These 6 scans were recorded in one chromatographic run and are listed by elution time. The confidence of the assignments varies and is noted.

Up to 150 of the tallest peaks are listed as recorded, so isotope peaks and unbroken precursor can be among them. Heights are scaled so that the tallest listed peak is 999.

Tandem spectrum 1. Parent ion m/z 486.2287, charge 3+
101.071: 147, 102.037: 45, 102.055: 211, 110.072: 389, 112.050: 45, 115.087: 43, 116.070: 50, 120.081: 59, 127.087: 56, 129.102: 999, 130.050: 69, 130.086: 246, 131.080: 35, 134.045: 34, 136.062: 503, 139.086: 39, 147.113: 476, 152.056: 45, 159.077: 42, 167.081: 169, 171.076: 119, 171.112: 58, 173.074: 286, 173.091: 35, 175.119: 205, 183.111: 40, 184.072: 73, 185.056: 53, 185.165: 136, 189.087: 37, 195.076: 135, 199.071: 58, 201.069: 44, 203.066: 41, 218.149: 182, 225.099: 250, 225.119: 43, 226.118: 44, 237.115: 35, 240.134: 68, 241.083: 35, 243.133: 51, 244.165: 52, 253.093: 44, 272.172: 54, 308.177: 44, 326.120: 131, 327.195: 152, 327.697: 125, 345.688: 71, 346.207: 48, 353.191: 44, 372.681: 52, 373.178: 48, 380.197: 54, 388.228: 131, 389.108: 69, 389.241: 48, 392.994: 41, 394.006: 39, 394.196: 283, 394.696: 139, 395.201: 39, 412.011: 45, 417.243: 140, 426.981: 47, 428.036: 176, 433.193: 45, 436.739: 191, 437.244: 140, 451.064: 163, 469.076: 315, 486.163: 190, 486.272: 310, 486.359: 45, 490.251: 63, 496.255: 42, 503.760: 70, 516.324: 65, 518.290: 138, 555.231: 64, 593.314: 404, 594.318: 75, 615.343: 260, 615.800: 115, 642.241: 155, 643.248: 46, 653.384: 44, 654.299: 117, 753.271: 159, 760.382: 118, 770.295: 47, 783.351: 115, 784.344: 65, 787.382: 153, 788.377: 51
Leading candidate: KSHHANS[+79.9663]PTAGAAK, 0.99
Theoretical neutral mass: 1455.6620 Da; Bonds covered: 8 of 13; Residues whose order the peaks leave open: K1-H3, A5-S7, G11-A12
Peak labels:
- Imm-H, 110.072
- y(1)-H2O, 129.102
- y(1)-NH3, 130.086
- y(1), 147.113
- y(2), 218.149
- b(4)-NH3++, 237.115
- y(7)++, 308.177
- y(4), 346.207
- b(3), 353.191
- b(7)-H3PO4++, 372.681
- y(5), 417.243
- internal-SHHA, 433.193
- b(4), 490.251
- y(11)-H3PO4++, 503.760
- y(6), 518.290
- y(7), 615.343
- y(13)-H3PO4++, 615.800

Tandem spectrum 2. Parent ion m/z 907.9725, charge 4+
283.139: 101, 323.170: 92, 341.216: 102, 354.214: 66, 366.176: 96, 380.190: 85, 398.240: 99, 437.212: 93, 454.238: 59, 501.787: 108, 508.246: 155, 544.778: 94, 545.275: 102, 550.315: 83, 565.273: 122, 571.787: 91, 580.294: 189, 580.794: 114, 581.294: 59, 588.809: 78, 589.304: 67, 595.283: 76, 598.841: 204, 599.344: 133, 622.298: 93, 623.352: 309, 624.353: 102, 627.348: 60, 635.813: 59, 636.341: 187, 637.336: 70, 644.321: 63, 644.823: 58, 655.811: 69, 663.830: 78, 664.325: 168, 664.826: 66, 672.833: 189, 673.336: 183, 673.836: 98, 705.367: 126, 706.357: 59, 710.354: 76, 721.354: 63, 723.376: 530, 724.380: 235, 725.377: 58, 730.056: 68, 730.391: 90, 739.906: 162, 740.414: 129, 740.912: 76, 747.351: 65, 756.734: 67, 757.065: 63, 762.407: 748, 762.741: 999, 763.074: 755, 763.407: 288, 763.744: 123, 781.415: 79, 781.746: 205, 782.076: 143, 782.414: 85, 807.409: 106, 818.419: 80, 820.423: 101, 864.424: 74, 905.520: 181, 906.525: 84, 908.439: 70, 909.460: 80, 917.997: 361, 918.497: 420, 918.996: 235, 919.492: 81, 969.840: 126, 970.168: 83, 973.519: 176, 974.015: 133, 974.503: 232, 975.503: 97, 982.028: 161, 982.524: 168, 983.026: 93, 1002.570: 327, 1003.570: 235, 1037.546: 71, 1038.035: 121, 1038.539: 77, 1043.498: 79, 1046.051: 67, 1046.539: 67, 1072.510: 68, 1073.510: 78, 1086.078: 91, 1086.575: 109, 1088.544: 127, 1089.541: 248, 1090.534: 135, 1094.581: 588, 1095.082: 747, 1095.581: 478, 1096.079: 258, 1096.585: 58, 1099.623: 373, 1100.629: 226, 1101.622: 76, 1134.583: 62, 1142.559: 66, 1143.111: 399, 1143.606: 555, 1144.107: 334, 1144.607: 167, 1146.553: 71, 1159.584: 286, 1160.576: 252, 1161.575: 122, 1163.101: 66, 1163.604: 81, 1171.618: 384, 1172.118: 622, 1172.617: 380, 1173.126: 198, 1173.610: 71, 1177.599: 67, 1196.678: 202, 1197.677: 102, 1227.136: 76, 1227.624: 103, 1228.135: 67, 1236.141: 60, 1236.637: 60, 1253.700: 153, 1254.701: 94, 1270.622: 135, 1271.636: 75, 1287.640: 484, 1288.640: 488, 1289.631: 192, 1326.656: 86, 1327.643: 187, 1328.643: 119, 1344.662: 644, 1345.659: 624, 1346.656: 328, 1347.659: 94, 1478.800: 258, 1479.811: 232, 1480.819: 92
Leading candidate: KPQGPQSPPGNAQGPPQQGGNKPQGPPPPGKPQGPPK, 0.99
Theoretical neutral mass: 3627.8659 Da; Bonds covered: 22 of 36; Protein: Uncharacterized protein (LOC695018, A0A5F8A3D5); Residues whose order the peaks leave open: K1-Q3, G4-Q6, P9-G10, G19-K22, P23-Q24, P29-K31, P32-Q33, P35-K37
Peak labels:
- internal-PQG, 283.139
- internal-PPQ, 323.170
- y(3), 341.216
- b(3), 354.214
- internal-PPGN, 366.176
- internal-PQGP, 380.190
- y(4), 398.240
- internal-PPGNA, 437.212
- y(10)++, 501.787
- b(11)++, 544.778
- b(11)++ isotope, 545.275
- y(11)++, 550.315
- internal-PPGNAQ, 565.273
- b(12)-NH3++, 571.787
- b(12)++, 580.294
- b(12)++ isotope, 580.794
- b(12)++ 2nd isotope, 581.294
- internal-PQGPQS, 595.283
- y(12)++, 598.841
- y(12)++ isotope, 599.344
- y(6), 623.352
- y(6) isotope, 624.353
- y(13)++, 627.348
- b(13)-NH3++, 635.813
- b(6), 636.341
- b(13)++, 644.321
- b(13)++ isotope, 644.823
- b(14)-H2O++, 663.830
- b(14)-NH3++, 664.325
- b(14)-NH3++ isotope, 664.826
- b(14)++, 672.833
- b(14)++ isotope, 673.336
- b(14)++ 2nd isotope, 673.836
- b(7)-H2O, 705.367
- b(7)-NH3, 706.357
- b(15)++, 721.354
- b(7), 723.376
- b(7) isotope, 724.380
- b(7) 2nd isotope, 725.377
- y(22)+++, 730.056
- y(22)+++ isotope, 730.391
- y(15)++, 739.906
- y(15)++ isotope, 740.414
- y(15)++ 2nd isotope, 740.912
- y(23)+++, 762.407
- y(23)+++ isotope, 762.741
- y(23)+++ 2nd isotope, 763.074
- y(23)+++ 3rd isotope, 763.407
- y(24)+++, 781.415
- y(24)+++ isotope, 781.746
- y(24)+++ 2nd isotope, 782.076
- y(24)+++ 3rd isotope, 782.414
- b(8), 820.423
- y(9), 905.520
- y(9) isotope, 906.525
- y(19)++, 917.997
- y(19)++ isotope, 918.497
- y(19)++ 2nd isotope, 918.996
- y(19)++ 3rd isotope, 919.492
- y(20)-NH3++, 973.519
- y(20)-NH3++ isotope, 974.015
- b(10), 974.503
- b(10) isotope, 975.503
- y(20)++, 982.028
- y(20)++ isotope, 982.524
- y(20)++ 2nd isotope, 983.026
- y(10), 1002.570
- y(10) isotope, 1003.570
- y(21)-NH3++, 1037.546
- y(21)++, 1046.051
- y(22)-NH3++, 1086.078
- y(22)-NH3++ isotope, 1086.575
- b(11), 1088.544
- y(22)++, 1094.581
- y(22)++ isotope, 1095.082
- y(22)++ 2nd isotope, 1095.581
- y(22)++ 3rd isotope, 1096.079
- y(11), 1099.623
- y(11) isotope, 1100.629
- y(23)-NH3++, 1134.583
- b(12)-NH3, 1142.559
- y(23)++, 1143.111
- y(23)++ isotope, 1143.606
- y(23)++ 2nd isotope, 1144.107
- y(23)++ 3rd isotope, 1144.607
- b(12), 1159.584
- y(24)-NH3++, 1163.101
- y(24)-NH3++ isotope, 1163.604
- y(24)++, 1171.618
- y(24)++ isotope, 1172.118
- y(24)++ 2nd isotope, 1172.617
- y(24)++ 3rd isotope, 1173.126
- y(12), 1196.678
- y(12) isotope, 1197.677
- y(25)-NH3++, 1227.136
- y(13), 1253.700
- y(13) isotope, 1254.701
- b(13)-NH3, 1270.622
- b(13)-NH3 isotope, 1271.636
- b(13), 1287.640
- b(13) isotope, 1288.640
- b(14)-H2O, 1326.656
- b(14)-NH3, 1327.643
- b(14)-NH3 isotope, 1328.643
- b(14), 1344.662
- b(14) isotope, 1345.659
- b(14) 2nd isotope, 1346.656
- b(14) 3rd isotope, 1347.659
- y(15), 1478.800
- y(15) isotope, 1479.811
- y(15) 2nd isotope, 1480.819

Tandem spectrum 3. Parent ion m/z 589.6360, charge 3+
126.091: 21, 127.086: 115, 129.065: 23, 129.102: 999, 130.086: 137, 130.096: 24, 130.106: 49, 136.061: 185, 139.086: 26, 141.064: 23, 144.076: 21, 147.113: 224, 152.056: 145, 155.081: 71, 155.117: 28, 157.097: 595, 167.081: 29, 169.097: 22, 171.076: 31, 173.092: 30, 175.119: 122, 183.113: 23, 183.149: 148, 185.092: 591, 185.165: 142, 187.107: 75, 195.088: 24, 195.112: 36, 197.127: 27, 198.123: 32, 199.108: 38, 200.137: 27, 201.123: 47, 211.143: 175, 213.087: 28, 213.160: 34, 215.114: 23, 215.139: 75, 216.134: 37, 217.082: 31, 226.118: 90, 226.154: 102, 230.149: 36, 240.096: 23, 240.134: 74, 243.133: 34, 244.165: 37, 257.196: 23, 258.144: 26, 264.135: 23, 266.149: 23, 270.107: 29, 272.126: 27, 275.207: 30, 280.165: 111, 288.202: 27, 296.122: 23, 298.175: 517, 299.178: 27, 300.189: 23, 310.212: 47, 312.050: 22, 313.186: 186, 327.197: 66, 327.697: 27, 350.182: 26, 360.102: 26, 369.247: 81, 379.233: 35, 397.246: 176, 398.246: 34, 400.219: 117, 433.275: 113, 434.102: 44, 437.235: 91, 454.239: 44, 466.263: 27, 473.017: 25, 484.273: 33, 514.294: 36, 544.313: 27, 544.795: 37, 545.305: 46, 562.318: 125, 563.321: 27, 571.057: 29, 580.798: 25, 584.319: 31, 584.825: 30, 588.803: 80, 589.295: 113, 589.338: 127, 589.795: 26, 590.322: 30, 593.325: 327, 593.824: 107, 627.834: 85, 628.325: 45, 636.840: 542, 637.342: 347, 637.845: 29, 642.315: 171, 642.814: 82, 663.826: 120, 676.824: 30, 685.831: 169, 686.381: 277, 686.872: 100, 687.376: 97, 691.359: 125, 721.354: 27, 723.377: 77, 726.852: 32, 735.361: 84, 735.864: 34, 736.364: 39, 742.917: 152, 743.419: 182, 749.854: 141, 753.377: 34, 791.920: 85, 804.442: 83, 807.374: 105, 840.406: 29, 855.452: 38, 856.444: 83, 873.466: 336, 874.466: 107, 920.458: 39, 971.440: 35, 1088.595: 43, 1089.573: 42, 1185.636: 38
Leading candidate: SPLVSPSKS[+79.9663]LEEGTKK, 0.99
Theoretical neutral mass: 1765.8863 Da; Bonds covered: 11 of 15; Protein: Adducin 2 (ADD2, F7CGX1); Residues whose order the peaks leave open: S1-P2, P6-K8, G13-T14
Peak labels:
- y(1)-H2O, 129.102
- y(1)-NH3, 130.086
- y(1)-H2O isotope, 130.106
- y(1), 147.113
- a(2), 157.097
- b(2)-H2O, 167.081
- internal-VS-H2O, 169.097
- internal-PL-CO, 183.149
- b(2), 185.092
- internal-LV-CO, 185.165
- internal-VS, 187.107
- internal-SK-H2O, 198.123
- internal-PL, 211.143
- internal-LV, 213.160
- internal-LE-CO, 215.139
- internal-SK, 216.134
- internal-TK, 230.149
- internal-LE, 243.133
- y(2)-H2O, 257.196
- internal-SPS, 272.126
- y(2), 275.207
- b(3)-H2O, 280.165
- b(3), 298.175
- b(3) isotope, 299.178
- internal-LVS, 300.189
- internal-PLV, 310.212
- internal-PSK, 313.186
- a(4), 369.247
- b(4)-H2O, 379.233
- b(4), 397.246
- b(4) isotope, 398.246
- internal-SPSK, 400.219
- y(4), 433.275
- y(8)-H3PO4++, 437.235
- b(5)-H2O, 466.263
- b(5), 484.273
- y(5)-H2O, 544.313
- y(10)-H3PO4++, 544.795
- y(5), 562.318
- y(5) isotope, 563.321
- y(11)-H3PO4++, 593.325
- y(11)-H3PO4++ isotope, 593.824
- y(12)-H3PO4++, 636.840
- y(12)-H3PO4++ isotope, 637.342
- y(12)-H3PO4++ 2nd isotope, 637.845
- y(11)++, 642.315
- y(11)++ isotope, 642.814
- y(12)-H2O++, 676.824
- y(12)++, 685.831
- y(13)-H3PO4++, 686.381
- y(6), 691.359
- y(13)-NH3++, 726.852
- y(13)++, 735.361
- y(13)++ isotope, 735.864
- y(13)++ 2nd isotope, 736.364
- y(14)-H3PO4++, 742.917
- y(14)-H3PO4++ isotope, 743.419
- y(7), 804.442
- y(8)-H3PO4, 873.466
- y(8)-H3PO4 isotope, 874.466
- y(8), 971.440
- y(10)-H3PO4, 1088.595
- y(11)-H3PO4, 1185.636

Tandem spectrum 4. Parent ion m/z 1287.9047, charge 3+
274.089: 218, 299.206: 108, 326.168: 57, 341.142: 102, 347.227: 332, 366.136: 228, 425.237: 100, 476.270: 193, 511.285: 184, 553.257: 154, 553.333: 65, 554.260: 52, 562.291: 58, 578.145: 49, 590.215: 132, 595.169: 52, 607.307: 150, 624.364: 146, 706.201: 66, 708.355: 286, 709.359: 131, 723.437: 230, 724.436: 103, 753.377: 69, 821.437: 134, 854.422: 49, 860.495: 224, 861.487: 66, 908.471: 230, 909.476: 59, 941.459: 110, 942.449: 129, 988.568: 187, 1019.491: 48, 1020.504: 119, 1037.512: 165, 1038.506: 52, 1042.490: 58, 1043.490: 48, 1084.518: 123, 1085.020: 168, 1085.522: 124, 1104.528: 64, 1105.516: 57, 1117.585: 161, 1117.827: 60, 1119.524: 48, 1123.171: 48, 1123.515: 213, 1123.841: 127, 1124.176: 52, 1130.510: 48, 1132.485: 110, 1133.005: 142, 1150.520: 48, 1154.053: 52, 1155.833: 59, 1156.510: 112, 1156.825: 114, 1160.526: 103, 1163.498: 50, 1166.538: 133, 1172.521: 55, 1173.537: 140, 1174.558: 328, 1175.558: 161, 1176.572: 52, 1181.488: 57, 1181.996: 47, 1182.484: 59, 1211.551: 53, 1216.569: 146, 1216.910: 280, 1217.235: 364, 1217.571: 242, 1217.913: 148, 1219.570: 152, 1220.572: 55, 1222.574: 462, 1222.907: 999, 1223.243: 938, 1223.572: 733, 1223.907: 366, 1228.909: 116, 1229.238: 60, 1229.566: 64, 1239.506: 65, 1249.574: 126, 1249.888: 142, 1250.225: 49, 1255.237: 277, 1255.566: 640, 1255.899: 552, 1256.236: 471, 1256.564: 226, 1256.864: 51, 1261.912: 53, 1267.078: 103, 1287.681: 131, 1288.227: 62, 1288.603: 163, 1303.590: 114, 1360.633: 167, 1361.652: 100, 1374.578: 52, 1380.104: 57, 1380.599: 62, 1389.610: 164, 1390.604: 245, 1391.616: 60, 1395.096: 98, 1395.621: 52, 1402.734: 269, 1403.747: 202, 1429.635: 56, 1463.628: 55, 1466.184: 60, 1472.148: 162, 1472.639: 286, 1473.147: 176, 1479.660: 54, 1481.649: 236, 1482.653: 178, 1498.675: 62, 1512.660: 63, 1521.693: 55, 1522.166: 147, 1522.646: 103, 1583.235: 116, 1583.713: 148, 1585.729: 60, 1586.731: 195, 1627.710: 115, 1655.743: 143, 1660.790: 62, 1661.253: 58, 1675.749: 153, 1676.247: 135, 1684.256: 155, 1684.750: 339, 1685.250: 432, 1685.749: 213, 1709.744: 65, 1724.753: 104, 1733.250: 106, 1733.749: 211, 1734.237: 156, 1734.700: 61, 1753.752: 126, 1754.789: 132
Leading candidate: VAKPDLVHQEAVDKEESYES[+79.9663]S[+79.9663]GEHESLTMESLK, 0.45; or VAKPDLVHQEAVDKEES[+79.9663]YESS[+79.9663]GEHESLTMESLK, 0.20; or VAKPDLVHQEAVDKEESY[+79.9663]ESS[+79.9663]GEHESLTMESLK, 0.10; or VAKPDLVHQEAVDKEES[+79.9663]YES[+79.9663]SGEHESLTMESLK, 0.10
Peak labels, taking the likeliest candidate:
- b(3), 299.206
- internal-PDL, 326.168
- y(3), 347.227
- internal-PDLV, 425.237
- y(4), 476.270
- b(5), 511.285
- internal-PDLVH, 562.291
- y(5), 607.307
- b(6), 624.364
- y(6), 708.355
- y(6) isotope, 709.359
- b(7), 723.437
- b(7) isotope, 724.436
- y(7), 821.437
- b(8), 860.495
- y(8), 908.471
- y(8) isotope, 909.476
- y(9)-H2O, 1019.491
- y(9), 1037.512
- y(9) isotope, 1038.506
- b(19)++, 1084.518
- b(19)++ isotope, 1085.020
- b(19)++ 2nd isotope, 1085.522
- b(10), 1117.585
- y(10), 1174.558
- y(10) isotope, 1175.558
- y(20)-H3PO4++, 1181.488
- y(20)-H3PO4++ isotope, 1181.996
- parent-H3PO4+++, 1255.237
- parent-H3PO4+++ isotope, 1255.566
- parent-H3PO4+++ 2nd isotope, 1255.899
- parent-H3PO4+++ 3rd isotope, 1256.236
- y(12), 1360.633
- b(13), 1402.734
- b(13) isotope, 1403.747
- y(30)-H3PO4++, 1733.250
- y(30)-H3PO4++ isotope, 1733.749
- y(30)-H3PO4++ 2nd isotope, 1734.237

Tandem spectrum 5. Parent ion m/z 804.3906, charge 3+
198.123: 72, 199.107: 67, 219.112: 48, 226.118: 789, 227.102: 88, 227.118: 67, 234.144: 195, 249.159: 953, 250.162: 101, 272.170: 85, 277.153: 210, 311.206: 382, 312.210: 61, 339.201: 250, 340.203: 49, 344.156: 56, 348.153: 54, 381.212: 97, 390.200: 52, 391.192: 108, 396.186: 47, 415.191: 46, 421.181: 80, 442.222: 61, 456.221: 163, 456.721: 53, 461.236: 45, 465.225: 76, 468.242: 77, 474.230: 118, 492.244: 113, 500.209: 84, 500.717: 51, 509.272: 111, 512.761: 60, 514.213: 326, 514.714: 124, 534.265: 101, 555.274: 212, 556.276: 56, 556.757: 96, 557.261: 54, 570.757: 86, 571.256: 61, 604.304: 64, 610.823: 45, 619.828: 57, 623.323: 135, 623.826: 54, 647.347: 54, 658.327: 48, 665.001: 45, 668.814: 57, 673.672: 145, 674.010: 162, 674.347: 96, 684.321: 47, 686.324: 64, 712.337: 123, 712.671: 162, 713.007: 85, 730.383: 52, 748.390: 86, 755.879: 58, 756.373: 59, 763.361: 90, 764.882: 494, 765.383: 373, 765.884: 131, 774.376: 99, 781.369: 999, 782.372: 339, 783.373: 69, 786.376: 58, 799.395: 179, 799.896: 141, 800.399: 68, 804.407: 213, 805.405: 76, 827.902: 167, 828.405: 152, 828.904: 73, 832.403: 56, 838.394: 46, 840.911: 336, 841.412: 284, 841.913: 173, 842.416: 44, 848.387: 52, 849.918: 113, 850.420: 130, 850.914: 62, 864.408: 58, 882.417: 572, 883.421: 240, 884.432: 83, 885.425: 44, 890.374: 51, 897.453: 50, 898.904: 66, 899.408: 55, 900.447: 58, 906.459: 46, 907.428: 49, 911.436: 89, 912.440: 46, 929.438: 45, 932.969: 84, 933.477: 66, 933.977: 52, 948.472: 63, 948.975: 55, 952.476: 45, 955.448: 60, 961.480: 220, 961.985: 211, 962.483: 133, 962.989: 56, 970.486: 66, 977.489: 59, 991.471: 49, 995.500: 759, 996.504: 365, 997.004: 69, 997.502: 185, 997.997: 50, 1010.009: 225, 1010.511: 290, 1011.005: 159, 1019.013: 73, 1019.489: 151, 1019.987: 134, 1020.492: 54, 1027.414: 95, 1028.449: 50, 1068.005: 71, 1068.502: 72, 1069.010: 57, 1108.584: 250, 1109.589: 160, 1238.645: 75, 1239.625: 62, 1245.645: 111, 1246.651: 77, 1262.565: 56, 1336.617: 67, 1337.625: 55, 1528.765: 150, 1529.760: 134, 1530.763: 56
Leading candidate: YLPGAITS[+79.9663]PGEHILTPESSFSK, 0.99
Theoretical neutral mass: 2410.1458 Da; Bonds covered: 15 of 21; Residues whose order the peaks leave open: Y1-L2, P3-A5, P9-E11, S21-K22
Peak labels:
- internal-TP, 199.107
- internal-PGA, 226.118
- internal-PE, 227.102
- internal-PGA isotope, 227.118
- y(2), 234.144
- a(2), 249.159
- a(2) isotope, 250.162
- b(2), 277.153
- internal-LPGA, 339.201
- internal-LPGA isotope, 340.203
- y(3), 381.212
- y(7)++, 391.192
- internal-PGEH, 421.181
- y(4), 468.242
- internal-PGEHI, 534.265
- y(5), 555.274
- y(5) isotope, 556.276
- y(11)++, 623.323
- y(11)++ isotope, 623.826
- internal-PGEHIL, 647.347
- y(6), 684.321
- y(20)+++, 712.337
- y(20)+++ isotope, 712.671
- y(20)+++ 2nd isotope, 713.007
- y(14)-H2O++, 755.879
- b(14)-H2O++, 756.373
- y(7)-H2O, 763.361
- y(14)++, 764.882
- y(14)++ isotope, 765.383
- y(14)++ 2nd isotope, 765.884
- y(7), 781.369
- y(7) isotope, 782.372
- y(7) 2nd isotope, 783.373
- y(15)-H3PO4++, 799.395
- y(15)-H3PO4++ isotope, 799.896
- y(15)-H3PO4++ 2nd isotope, 800.399
- y(15)++, 848.387
- y(16)-H3PO4++, 849.918
- y(16)-H3PO4++ isotope, 850.420
- y(16)-H3PO4++ 2nd isotope, 850.914
- y(8), 882.417
- y(8) isotope, 883.421
- y(8) 2nd isotope, 884.432
- y(16)++, 898.904
- y(16)++ isotope, 899.408
- y(17)-H3PO4++, 906.459
- y(17)++, 955.448
- y(19)-H3PO4++, 970.486
- y(9)-H2O, 977.489
- y(9), 995.500
- y(9) isotope, 996.504
- y(9) 2nd isotope, 997.502
- y(20)-H3PO4++, 1019.013
- y(20)++, 1068.005
- y(20)++ isotope, 1068.502
- y(20)++ 2nd isotope, 1069.010
- y(10), 1108.584
- y(10) isotope, 1109.589
- y(11), 1245.645
- y(11) isotope, 1246.651
- y(14), 1528.765
- y(14) isotope, 1529.760
- y(14) 2nd isotope, 1530.763

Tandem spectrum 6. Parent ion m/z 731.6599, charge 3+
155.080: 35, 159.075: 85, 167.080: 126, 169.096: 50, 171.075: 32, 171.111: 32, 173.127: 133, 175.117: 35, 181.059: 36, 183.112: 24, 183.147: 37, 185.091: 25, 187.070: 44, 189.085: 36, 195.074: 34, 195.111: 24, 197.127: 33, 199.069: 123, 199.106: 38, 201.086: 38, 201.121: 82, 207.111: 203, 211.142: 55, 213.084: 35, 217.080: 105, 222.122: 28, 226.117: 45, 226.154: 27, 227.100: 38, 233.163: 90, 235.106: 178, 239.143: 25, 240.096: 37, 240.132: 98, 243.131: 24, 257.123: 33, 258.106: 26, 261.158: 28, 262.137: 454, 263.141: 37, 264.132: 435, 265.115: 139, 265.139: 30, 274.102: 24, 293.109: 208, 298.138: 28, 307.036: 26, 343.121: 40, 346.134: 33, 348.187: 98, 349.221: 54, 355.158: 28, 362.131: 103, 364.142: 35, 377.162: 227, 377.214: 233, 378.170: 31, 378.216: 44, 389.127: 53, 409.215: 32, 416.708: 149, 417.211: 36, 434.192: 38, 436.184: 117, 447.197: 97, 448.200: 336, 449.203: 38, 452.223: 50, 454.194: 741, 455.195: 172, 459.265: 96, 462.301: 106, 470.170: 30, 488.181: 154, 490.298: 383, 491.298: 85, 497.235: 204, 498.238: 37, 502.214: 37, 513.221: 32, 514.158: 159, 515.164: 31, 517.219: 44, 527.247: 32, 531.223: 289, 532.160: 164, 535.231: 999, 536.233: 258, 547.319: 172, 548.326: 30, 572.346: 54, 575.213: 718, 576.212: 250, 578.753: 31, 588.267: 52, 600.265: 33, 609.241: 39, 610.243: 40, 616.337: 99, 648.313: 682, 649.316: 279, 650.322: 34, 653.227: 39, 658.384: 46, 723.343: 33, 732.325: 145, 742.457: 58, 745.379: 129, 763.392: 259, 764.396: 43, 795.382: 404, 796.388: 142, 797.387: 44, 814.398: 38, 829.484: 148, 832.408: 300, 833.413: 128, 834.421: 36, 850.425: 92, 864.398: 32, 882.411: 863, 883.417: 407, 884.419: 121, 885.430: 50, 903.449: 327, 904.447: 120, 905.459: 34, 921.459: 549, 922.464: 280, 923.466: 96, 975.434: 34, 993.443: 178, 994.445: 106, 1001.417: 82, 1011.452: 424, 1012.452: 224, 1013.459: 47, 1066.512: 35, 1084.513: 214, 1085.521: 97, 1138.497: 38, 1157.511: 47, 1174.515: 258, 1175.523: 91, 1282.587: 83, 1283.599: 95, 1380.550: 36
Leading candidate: S[+79.9663]PPLIGSESAYESFLSADDK, 0.99
Theoretical neutral mass: 2191.9562 Da; Bonds covered: 10 of 19; Residues whose order the peaks leave open: S1-I5, G6-A10, D19-K20
Peak labels:
- internal-SA, 159.075
- b(2)-H3PO4, 167.080
- internal-IG, 171.111
- internal-LS-CO, 173.127
- internal-LS-H2O, 183.112
- internal-PL-CO, 183.147
- internal-AD, 187.070
- y(3)++, 189.085
- internal-PP, 195.111
- internal-SE-H2O, 199.069
- internal-LS, 201.121
- internal-AY-CO, 207.111
- internal-PL, 211.142
- internal-SE, 217.080
- internal-FL-CO, 233.163
- internal-AY, 235.106
- internal-FL, 261.158
- y(2), 262.137
- y(2) isotope, 263.141
- b(3)-H3PO4, 264.132
- internal-YE-CO, 265.115
- internal-GSE, 274.102
- internal-YE, 293.109
- internal-SFL, 348.187
- y(3), 377.162
- b(4)-H3PO4, 377.214
- b(4)-H3PO4 isotope, 378.216
- internal-SADD, 389.127
- y(4), 448.200
- y(4) isotope, 449.203
- b(5)-H3PO4, 490.298
- b(5)-H3PO4 isotope, 491.298
- y(5)-H2O, 517.219
- y(5), 535.231
- y(5) isotope, 536.233
- b(6)-H3PO4, 547.319
- b(6)-H3PO4 isotope, 548.326
- y(10)-H2O++, 578.753
- b(5), 588.267
- y(6), 648.313
- y(6) isotope, 649.316
- y(6) 2nd isotope, 650.322
- b(8)-H3PO4, 763.392
- b(8)-H3PO4 isotope, 764.396
- y(7), 795.382
- y(7) isotope, 796.388
- y(7) 2nd isotope, 797.387
- b(9)-H3PO4, 850.425
- y(8)-H2O, 864.398
- y(8), 882.411
- y(8) isotope, 883.417
- y(8) 2nd isotope, 884.419
- y(8) 3rd isotope, 885.430
- b(10)-H3PO4, 921.459
- b(10)-H3PO4 isotope, 922.464
- b(10)-H3PO4 2nd isotope, 923.466
- y(9)-H2O, 993.443
- y(9)-H2O isotope, 994.445
- b(10)-H2O, 1001.417
- y(9), 1011.452
- y(9) isotope, 1012.452
- y(9) 2nd isotope, 1013.459
- b(11)-H3PO4, 1084.513
- b(11)-H3PO4 isotope, 1085.521
- y(10), 1174.515
- y(10) isotope, 1175.523
- b(13)-H2O, 1380.550

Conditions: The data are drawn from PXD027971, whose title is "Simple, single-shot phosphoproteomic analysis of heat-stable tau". Organisms in this study: Macaca mulatta and Rattus norvegicus. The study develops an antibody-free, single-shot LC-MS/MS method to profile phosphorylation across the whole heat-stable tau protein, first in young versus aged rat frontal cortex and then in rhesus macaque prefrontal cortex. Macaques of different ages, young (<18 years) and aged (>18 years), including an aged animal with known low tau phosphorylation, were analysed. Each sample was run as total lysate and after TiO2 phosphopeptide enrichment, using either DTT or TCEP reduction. Recorded for this sample: material: dorsolateral prefrontal cortex; time: 19.5 years of age; age group: aged, low tau phosphorylation; extract: heat-stable fraction, TiO2 phosphopeptide enrichment. Digestion protease: trypsin. Source instrument: Q Exactive.